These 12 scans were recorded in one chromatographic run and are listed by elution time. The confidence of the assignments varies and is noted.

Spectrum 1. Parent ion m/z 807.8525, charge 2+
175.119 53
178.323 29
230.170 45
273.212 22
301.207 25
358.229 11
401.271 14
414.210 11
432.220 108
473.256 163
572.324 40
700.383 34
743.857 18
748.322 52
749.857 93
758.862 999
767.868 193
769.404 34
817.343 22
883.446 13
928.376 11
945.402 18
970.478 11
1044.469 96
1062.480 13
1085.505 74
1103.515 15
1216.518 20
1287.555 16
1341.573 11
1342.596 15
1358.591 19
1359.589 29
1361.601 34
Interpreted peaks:
y1	175.12
y3	432.22
y7	748.32
b1	301.21
b2	358.23
b3	473.26
b4	572.32
b5	700.38
y3-H2O	414.21
y8-H3PO4	817.34
y9-H3PO4	945.40
y10-H3PO4	1044.47
y12-H3PO4	1216.52
b6-H3PO4	769.40
b8-H3PO4	883.45
b9-H3PO4	970.48
b10-H3PO4	1085.51
b12-H3PO4	1342.60
a1	273.21
precursor-H3PO4++	758.86
tag ion	230.17
Matches:
- (tmt)-AGDVQS(ph)GGSDQER (99%)

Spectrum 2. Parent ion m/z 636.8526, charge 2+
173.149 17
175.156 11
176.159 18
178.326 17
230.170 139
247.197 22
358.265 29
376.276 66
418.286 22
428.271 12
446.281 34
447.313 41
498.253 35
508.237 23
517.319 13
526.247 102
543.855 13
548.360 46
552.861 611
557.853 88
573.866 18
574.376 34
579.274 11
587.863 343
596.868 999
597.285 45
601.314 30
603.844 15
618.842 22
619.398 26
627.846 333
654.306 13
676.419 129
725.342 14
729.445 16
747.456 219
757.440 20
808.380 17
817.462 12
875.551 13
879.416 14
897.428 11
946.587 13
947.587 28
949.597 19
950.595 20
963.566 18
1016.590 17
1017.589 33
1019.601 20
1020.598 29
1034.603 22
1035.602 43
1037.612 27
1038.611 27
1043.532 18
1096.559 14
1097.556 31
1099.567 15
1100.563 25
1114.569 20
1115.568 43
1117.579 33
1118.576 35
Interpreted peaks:
y1	376.28
y2	447.31
y3	548.36
y4	676.42
b3	597.29
b4	725.34
b6	897.43
y1-H2O	358.27
b3-H2O	579.27
b5-H2O	808.38
b6-H2O	879.42
precursor-H3PO4++	587.86
precursor-H2O++	627.85
tag ion	230.17
Matches:
- (tmt)-S(ph)SLQTAK(tmt) (65%)
- (tmt)-SS(ph)LQTAK(tmt) (30%)
These differ only in where the modification sits.

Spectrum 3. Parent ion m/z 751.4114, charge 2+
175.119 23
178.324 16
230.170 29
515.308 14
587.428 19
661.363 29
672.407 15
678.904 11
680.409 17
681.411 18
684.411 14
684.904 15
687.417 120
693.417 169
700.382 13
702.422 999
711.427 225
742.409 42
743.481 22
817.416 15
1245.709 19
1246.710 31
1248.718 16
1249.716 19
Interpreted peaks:
y1	175.12
y6	661.36
b1	587.43
y8-H3PO4	817.42
b3-H3PO4	743.48
b6-H3PO4++	515.31
precursor-H3PO4++	702.42
precursor-H2O++	742.41
tag ion	230.17
Matches:
- (tmt)-K(tmt)SS(ph)TGQISR (55%)
- (tmt)-K(tmt)S(ph)STGQISR (45%)
These differ only in where the modification sits.

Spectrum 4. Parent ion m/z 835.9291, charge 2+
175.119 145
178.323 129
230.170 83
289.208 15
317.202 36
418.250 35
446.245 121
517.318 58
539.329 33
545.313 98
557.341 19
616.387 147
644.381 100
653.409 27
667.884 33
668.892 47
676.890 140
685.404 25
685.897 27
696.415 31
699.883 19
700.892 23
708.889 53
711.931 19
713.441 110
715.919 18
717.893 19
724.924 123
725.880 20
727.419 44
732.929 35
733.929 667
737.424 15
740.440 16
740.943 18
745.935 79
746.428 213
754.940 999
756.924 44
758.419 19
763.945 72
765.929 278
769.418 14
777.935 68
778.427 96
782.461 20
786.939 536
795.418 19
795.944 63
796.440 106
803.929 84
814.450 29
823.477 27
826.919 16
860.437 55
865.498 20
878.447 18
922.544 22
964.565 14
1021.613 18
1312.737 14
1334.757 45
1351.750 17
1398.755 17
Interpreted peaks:
y1	175.12
y5	616.39
y6	713.44
b1	317.20
b2	446.25
b3	545.31
b4	644.38
y6-NH3	696.42
y7-H3PO4	782.46
b5-CH4SO	727.42
b6-H3PO4	860.44
b11-H3PO4	1398.76
b11-H3PO4++	699.88
a1	289.21
a2	418.25
a3	517.32
precursor-H3PO4++	786.94
precursor-CH4SO++	803.93
precursor-H2O++	826.92
int. PATLR	539.33
tag ion	230.17
Matches:
- (tmt)-SEVVM(ox)S(ph)PATLRR (98%)

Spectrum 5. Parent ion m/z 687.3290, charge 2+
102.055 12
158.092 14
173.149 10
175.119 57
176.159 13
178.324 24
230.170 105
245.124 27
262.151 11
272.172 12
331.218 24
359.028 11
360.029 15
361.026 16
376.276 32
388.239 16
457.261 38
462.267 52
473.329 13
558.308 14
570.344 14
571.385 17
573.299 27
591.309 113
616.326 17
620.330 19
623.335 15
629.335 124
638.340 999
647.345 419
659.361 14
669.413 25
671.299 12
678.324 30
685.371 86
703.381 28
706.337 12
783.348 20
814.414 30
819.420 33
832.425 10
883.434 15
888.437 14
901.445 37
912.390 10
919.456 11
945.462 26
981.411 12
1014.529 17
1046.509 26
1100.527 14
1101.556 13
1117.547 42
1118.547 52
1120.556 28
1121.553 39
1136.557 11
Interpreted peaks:
y1	175.12
y2	262.15
y4	462.27
y5	591.31
y6	706.34
y7	819.42
b1	331.22
b2	388.24
b5	783.35
b6	912.39
y1-NH3	158.09
y2-NH3	245.12
y5-H2O	573.30
y8-H3PO4	888.44
y9-H3PO4	945.46
b3-H3PO4	457.26
b4-H3PO4	570.34
b5-H3PO4	685.37
b6-H3PO4	814.41
b7-H3PO4	901.45
b7-H2O	981.41
b8-H3PO4	1014.53
b9-H3PO4	1101.56
precursor-H3PO4++	638.34
precursor-H2O++	678.32
E immonium	102.06
tag ion	230.17
Matches:
- (tmt)-TGS(ph)LDESLSR (99%)

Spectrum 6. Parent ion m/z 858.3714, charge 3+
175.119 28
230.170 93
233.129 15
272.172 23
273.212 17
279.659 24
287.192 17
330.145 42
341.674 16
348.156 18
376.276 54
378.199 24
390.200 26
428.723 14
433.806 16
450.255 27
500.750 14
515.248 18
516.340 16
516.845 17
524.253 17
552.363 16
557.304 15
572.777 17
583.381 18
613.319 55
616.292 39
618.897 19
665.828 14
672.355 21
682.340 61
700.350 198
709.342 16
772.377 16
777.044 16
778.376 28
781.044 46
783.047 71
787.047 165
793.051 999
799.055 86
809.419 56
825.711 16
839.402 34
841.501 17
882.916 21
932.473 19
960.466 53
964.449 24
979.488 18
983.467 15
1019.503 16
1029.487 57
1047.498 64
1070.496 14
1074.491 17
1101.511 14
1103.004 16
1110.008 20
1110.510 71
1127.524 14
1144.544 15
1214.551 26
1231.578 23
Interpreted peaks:
y1	175.12
y10	979.49
b1	287.19
b2	450.26
b3	613.32
b4	700.35
b6	960.47
b7	1047.50
y5-H2O++	279.66
b4-H2O	682.34
b7-H2O	1029.49
a4	672.36
a6	932.47
a7	1019.50
precursor-H3PO4+++	825.71
int. YSP-H2O	330.15
int. YSP	348.16
tag ion	230.17
Matches:
- (tmt)-GYYSPYSVS(ph)GS(ph)GSTAGSRTGSR (10%)
- (tmt)-GYYSPYSVSGSGSTAGS(ph)RTGS(ph)R (10%)
- (tmt)-GYYSPYSVSGSGSTAGS(ph)RT(ph)GSR (5%)
- (tmt)-GYYSPYSVS(ph)GSGSTAGSRTGS(ph)R (5%)
These differ only in where the modification sits.

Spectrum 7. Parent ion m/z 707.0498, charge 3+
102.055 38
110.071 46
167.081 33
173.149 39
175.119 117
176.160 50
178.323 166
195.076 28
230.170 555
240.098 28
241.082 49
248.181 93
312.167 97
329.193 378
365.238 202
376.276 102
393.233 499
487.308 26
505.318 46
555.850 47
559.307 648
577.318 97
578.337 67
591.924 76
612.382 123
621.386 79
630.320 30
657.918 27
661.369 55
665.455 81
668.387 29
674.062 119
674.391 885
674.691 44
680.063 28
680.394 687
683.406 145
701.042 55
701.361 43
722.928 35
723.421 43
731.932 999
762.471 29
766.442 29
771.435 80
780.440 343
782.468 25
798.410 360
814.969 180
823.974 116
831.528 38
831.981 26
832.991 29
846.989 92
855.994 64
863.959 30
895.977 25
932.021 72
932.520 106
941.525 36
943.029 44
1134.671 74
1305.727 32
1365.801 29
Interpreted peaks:
y1	175.12
y3	329.19
y6	630.32
y7	701.36
y8	798.41
y9++	578.34
y11	1365.80
y11++	683.41
y12++	731.93
y14++	863.96
b1	393.23
b7++	661.37
b12++	895.98
y3-NH3	312.17
y12-H2O++	722.93
y12-NH3++	723.42
y13-H3PO4++	766.44
y14-H3PO4++	814.97
b3-H3PO4	559.31
b7-H3PO4++	612.38
b11-H3PO4++	782.47
b12-H3PO4++	846.99
a1	365.24
precursor-H3PO4+++	674.39
precursor-H2O+++	701.04
int. PPLK(tmt)	665.46
E immonium	102.06
tag ion	230.17
Matches:
- (tmt)-YPS(ph)PPLK(tmt)PATAEPGR (99%)

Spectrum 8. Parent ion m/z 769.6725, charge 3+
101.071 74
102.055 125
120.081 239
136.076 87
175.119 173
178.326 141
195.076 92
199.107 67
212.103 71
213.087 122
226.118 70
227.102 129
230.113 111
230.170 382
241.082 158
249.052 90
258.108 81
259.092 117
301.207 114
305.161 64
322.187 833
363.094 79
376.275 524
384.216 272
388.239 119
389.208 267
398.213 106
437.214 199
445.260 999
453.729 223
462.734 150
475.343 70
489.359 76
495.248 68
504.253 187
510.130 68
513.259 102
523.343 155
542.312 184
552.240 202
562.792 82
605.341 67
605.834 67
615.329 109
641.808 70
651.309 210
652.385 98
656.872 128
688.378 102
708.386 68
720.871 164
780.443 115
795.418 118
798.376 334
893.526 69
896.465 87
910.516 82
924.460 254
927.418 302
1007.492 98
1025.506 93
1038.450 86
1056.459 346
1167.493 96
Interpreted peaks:
y1	175.12
y2	322.19
y3	437.21
y4	552.24
y5	651.31
y6	798.38
y7	927.42
y8	1056.46
b1	301.21
b2	388.24
b3	445.26
b4	542.31
y2-NH3	305.16
y8-H2O	1038.45
y9-NH3	1167.49
b6-H2O	708.39
b7-H3PO4	795.42
b8-H3PO4	924.46
b9-H3PO4	1025.51
int. TQ-H2O	212.10
int. TQ	230.11
int. EE-H2O	241.08
int. QE	258.11
int. EE	259.09
Q immonium	101.07
E immonium	102.06
F immonium	120.08
tag ion	230.17
Matches:
- (tmt)-ASGPPSS(ph)ETQEEFVDDFR (50%)
- (tmt)-ASGPPS(ph)SETQEEFVDDFR (45%)
These differ only in where the modification sits.

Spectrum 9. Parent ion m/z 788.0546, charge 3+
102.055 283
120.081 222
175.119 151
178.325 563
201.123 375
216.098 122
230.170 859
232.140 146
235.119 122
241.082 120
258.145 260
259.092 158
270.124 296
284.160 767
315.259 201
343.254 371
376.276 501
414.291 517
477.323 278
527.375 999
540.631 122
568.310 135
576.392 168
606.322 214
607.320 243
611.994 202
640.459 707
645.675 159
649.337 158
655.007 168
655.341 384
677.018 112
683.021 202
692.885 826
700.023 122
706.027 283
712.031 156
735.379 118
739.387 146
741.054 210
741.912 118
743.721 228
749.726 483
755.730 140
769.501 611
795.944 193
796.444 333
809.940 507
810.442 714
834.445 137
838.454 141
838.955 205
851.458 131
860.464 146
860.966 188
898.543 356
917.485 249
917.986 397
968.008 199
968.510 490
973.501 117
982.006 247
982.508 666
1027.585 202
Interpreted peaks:
b1	343.25
b2	414.29
b3	527.38
b4	640.46
b5	769.50
b6	898.54
b7	1027.59
b10++	692.89
b12++	809.94
b13++	860.46
b14++	917.49
b15++	982.01
y2-H3PO4	201.12
b13-H2O++	851.46
b15-NH3++	973.50
a1	315.26
E immonium	102.06
tag ion	230.17
b12++ isotope	810.44
b13++ isotope	860.97
b14++ isotope	917.99
Matches:
- (tmt)-IALLEEENSRPHTNETS(ph)L (85%)
- (tmt)-IALLEEENSRPHTNET(ph)SL (15%)
These differ only in where the modification sits.

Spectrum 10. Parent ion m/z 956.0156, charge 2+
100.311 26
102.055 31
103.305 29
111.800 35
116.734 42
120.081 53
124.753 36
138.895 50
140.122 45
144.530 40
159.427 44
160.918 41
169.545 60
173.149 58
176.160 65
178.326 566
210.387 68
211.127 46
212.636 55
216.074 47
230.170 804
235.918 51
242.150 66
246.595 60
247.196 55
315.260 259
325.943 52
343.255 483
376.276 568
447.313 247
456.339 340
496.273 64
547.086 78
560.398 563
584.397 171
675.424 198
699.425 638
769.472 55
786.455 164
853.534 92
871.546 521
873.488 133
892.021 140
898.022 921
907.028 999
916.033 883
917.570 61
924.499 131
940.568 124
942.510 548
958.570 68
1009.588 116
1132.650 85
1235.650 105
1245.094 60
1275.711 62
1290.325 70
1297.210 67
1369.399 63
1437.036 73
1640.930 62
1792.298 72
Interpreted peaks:
y1	376.28
y2	447.31
y3	560.40
y4	675.42
y6	871.55
b1	343.26
b2	456.34
b3	584.40
b4	699.43
b5	786.46
b6	873.49
y6-H2O	853.53
y7-H3PO4	940.57
b7-H3PO4	942.51
a1	315.26
precursor-H3PO4++	907.03
int. LQ	242.15
tag ion	230.17
Matches:
- (tmt)-LLQDSSS(ph)PVDLAK(tmt) (98%)

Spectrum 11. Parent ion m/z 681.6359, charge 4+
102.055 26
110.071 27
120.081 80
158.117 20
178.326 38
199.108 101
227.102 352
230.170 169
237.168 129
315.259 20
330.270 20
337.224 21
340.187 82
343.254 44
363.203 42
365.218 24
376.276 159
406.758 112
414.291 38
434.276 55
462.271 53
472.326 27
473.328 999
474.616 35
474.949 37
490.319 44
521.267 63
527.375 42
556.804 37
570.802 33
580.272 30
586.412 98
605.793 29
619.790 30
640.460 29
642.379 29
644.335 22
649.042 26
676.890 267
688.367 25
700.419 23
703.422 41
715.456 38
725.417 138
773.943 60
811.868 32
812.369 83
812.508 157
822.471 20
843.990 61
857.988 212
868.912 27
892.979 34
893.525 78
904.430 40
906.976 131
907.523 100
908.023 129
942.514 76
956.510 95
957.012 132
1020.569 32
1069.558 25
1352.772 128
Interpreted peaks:
y1	376.28
y2	473.33
y2++	237.17
y3	586.41
y4	715.46
y5	812.51
y5++	406.76
b1	343.25
b2	414.29
b3	527.38
b4	640.46
b9++	642.38
b14++	906.98
b15++	956.51
b17++	1069.56
b10-H3PO4	1352.77
b10-H3PO4++	676.89
b11-H3PO4++	725.42
b12-H3PO4++	773.94
b13-H3PO4++	822.47
b14-H3PO4++	857.99
b15-H3PO4++	907.52
b17-H3PO4++	1020.57
a1	315.26
int. PE-CO	199.11
int. PE	227.10
int. PEI	340.19
int. PPPA	363.20
int. PPAV	365.22
int. PPPAV	462.27
E immonium	102.06
tag ion	230.17
b15-H3PO4++ isotope	908.02
b15++ isotope	957.01
Matches:
- (tmt)-IAIITQREES(ph)PPPAVPEIPK(tmt) (98%)

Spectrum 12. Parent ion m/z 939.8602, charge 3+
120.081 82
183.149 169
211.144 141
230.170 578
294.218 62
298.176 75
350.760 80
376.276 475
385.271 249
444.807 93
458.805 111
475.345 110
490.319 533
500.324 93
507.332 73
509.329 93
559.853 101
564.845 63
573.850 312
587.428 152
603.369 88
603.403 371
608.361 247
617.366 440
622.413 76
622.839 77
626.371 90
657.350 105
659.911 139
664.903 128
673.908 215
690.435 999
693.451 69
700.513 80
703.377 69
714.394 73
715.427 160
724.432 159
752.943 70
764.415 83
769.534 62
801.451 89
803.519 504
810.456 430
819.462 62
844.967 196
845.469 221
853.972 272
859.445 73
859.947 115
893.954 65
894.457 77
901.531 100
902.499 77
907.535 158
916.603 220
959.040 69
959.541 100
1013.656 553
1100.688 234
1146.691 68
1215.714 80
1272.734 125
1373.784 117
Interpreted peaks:
y1	376.28
y2	490.32
y3	603.40
y4	690.44
y5	803.52
y6	916.60
y6++	458.81
y7	1013.66
y7++	507.33
y8	1100.69
y9	1215.71
y9++	608.36
y10	1272.73
y11	1373.78
y15++	902.50
b1	587.43
b1++	294.22
b2	700.51
b2++	350.76
b6++	622.84
b11++	859.45
b3-H3PO4	769.53
b3-H3PO4++	385.27
b5-H3PO4++	509.33
b6-H3PO4	1146.69
b6-H3PO4++	573.85
b7-H3PO4++	617.37
b7-H2O++	657.35
b8-H3PO4++	673.91
b9-H3PO4++	724.43
b9-H2O++	764.42
b10-H3PO4++	752.94
b11-H3PO4++	810.46
b12-H3PO4++	853.97
b12-H2O++	893.95
b14-H3PO4++	959.04
int. PL-CO	183.15
int. PL	211.14
int. SPL	298.18
F immonium	120.08
tag ion	230.17
b11++ isotope	859.95
b12-H2O++ isotope	894.46
b14-H3PO4++ isotope	959.54
Matches:
- (tmt)-K(tmt)LS(ph)FTESLTGDSPLLSLNK(tmt) (90%)
- (tmt)-K(tmt)LSFT(ph)ESLTGDSPLLSLNK(tmt) (5%)
These differ only in where the modification sits.

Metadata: Source species: Mus musculus. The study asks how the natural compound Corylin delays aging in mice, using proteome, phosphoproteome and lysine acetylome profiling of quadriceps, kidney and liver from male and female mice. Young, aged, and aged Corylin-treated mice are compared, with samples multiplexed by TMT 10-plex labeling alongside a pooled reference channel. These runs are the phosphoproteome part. Protease: trypsin. MS/MS acquired on Orbitrap Fusion Lumos.